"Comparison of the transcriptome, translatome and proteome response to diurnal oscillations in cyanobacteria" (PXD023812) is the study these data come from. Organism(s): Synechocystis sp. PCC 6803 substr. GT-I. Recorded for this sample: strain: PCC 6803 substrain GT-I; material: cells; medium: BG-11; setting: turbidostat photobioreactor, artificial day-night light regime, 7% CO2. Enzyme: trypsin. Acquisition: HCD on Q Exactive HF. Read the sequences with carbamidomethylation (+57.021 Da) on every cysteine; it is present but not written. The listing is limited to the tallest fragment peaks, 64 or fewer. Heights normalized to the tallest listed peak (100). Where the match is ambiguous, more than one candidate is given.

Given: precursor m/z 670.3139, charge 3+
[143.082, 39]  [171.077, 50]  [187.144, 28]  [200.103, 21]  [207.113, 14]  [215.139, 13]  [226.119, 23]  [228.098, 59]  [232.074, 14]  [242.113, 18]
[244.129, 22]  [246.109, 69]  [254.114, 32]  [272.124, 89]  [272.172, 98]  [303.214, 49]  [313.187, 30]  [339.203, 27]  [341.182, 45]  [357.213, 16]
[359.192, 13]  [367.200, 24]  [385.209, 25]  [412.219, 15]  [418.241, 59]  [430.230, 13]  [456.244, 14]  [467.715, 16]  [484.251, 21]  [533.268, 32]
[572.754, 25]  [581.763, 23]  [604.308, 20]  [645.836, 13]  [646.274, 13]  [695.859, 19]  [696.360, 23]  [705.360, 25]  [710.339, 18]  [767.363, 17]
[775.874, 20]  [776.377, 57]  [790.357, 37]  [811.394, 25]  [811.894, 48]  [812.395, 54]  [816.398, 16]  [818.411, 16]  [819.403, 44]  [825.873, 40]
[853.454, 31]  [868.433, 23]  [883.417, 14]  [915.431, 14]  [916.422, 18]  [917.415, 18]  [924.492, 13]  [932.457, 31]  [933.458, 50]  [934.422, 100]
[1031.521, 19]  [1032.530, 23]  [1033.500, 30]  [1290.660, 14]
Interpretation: AAATSTNTSTASEGFQPDPR - possible, 60%
Observed mass: 2007.920 Da
Marked peaks: {"b2": 143.08, "y2": 272.17, "y4": 484.25, "y7": 816.40}